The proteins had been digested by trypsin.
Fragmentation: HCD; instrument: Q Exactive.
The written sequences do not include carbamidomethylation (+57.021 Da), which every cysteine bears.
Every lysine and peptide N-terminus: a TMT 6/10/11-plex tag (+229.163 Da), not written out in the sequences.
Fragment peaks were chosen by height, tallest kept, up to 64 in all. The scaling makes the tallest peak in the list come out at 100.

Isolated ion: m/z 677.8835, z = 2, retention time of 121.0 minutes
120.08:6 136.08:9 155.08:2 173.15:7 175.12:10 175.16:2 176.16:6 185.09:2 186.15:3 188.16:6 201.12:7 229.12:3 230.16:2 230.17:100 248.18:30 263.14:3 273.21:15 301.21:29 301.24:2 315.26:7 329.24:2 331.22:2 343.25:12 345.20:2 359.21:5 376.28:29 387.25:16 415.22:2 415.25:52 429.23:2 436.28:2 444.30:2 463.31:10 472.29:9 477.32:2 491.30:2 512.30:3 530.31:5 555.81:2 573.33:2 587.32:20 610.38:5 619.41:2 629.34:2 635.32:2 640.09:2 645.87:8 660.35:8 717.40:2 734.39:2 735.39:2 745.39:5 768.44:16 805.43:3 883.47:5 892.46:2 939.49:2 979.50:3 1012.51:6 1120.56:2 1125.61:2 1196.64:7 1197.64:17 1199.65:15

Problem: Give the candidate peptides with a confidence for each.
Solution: IEDGTFSK - almost certain

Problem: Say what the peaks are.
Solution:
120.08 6 immonium F
136.08 9 ?
155.08 2 ?
173.15 7 ?
175.12 10 ?
175.16 2 ?
176.16 6 ?
185.09 2 ?
186.15 3 ?
188.16 6 ?
201.12 7 ?
229.12 3 ?
230.16 2 ?
230.17 100 whole tag
248.18 30 ?
263.14 3 ?
273.21 15 ?
301.21 29 ?
301.24 2 ?
315.26 7 a(1)
329.24 2 ?
331.22 2 ?
343.25 12 b(1)
345.20 2 ?
359.21 5 ?
376.28 29 y(1)
387.25 16 ?
415.22 2 ?
415.25 52 ?
429.23 2 ?
436.28 2 ?
444.30 2 a(2)
463.31 10 y(2)
472.29 9 b(2)
477.32 2 ?
491.30 2 ?
512.30 3 ?
530.31 5 ?
555.81 2 ?
573.33 2 ?
587.32 20 b(3)
610.38 5 y(3)
619.41 2 ?
629.34 2 ?
635.32 2 ?
640.09 2 ?
645.87 8 ?
660.35 8 ?
717.40 2 a(5)
734.39 2 ?
735.39 2 ?
745.39 5 b(5)
768.44 16 y(5)
805.43 3 ?
883.47 5 y(6)
892.46 2 b(6)
939.49 2 ?
979.50 3 b(7)
1012.51 6 y(7)
1120.56 2 ?
1125.61 2 ?
1196.64 7 ?
1197.64 17 ?
1199.65 15 ?

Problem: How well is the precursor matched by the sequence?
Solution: The m/z should be 677.8846 in theory, so the error is -1.6 ppm.

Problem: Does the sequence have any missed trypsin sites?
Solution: No missed sites.

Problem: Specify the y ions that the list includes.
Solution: y1, y2, y3, y5, y6 and y7.